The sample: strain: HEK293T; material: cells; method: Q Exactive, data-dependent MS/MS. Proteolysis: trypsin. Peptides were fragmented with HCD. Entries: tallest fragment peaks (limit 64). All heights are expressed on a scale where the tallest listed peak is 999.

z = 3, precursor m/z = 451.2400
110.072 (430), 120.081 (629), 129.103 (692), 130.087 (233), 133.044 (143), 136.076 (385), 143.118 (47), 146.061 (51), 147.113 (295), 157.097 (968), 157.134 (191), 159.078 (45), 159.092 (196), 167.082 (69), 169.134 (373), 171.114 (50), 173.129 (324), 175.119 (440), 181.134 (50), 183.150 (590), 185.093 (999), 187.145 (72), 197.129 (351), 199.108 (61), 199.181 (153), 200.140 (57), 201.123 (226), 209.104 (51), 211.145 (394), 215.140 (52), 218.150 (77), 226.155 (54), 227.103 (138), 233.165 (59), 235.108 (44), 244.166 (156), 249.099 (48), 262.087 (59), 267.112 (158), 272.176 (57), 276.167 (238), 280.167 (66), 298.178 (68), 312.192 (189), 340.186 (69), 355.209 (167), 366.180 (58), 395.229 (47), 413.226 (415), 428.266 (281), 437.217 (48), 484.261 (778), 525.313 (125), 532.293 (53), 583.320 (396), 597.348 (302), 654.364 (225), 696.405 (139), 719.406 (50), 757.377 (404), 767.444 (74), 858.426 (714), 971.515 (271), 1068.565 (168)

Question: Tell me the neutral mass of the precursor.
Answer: Result 1350.698 Da; calc: (m/z − 1.00728) × 3.

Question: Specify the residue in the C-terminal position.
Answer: Arginine, i.e. R.

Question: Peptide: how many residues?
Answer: Peptide length = 12 residues.

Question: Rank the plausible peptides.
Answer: VPSPLTC[+57.0215]LAHTR
Confidence: 90%

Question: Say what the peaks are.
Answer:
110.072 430 immonium H
120.081 629 n/a
129.103 692 n/a
130.087 233 n/a
133.044 143 immonium C(cam)
136.076 385 n/a
143.118 47 n/a
146.061 51 n/a
147.113 295 n/a
157.097 968 n/a
157.134 191 n/a
159.078 45 n/a
159.092 196 n/a
167.082 69 n/a
169.134 373 a2
171.114 50 n/a
173.129 324 n/a
175.119 440 y1
181.134 50 n/a
183.150 590 n/a
185.093 999 n/a
187.145 72 n/a
197.129 351 b2
199.108 61 n/a
199.181 153 n/a
200.140 57 n/a
201.123 226 n/a
209.104 51 n/a
211.145 394 n/a
215.140 52 n/a
218.150 77 n/a
226.155 54 n/a
227.103 138 n/a
233.165 59 n/a
235.108 44 n/a
244.166 156 n/a
249.099 48 n/a
262.087 59 n/a
267.112 158 n/a
272.176 57 n/a
276.167 238 y2
280.167 66 int. SPL-H2O
298.178 68 int. SPL
312.192 189 int. PLT
340.186 69 n/a
355.209 167 n/a
366.180 58 n/a
395.229 47 int. PSPL
413.226 415 y3
428.266 281 n/a
437.217 48 n/a
484.261 778 y4
525.313 125 n/a
532.293 53 n/a
583.320 396 n/a
597.348 302 y5
654.364 225 n/a
696.405 139 n/a
719.406 50 n/a
757.377 404 y6
767.444 74 n/a
858.426 714 y7
971.515 271 y8
1068.565 168 y9

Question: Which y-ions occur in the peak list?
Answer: y1, y2, y3, y4, y5, y6, y7, y8 and y9.

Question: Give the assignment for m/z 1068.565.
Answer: m/z 1068.565 = y9; the last 9 residues (PLTCLAHTR), charge 1+.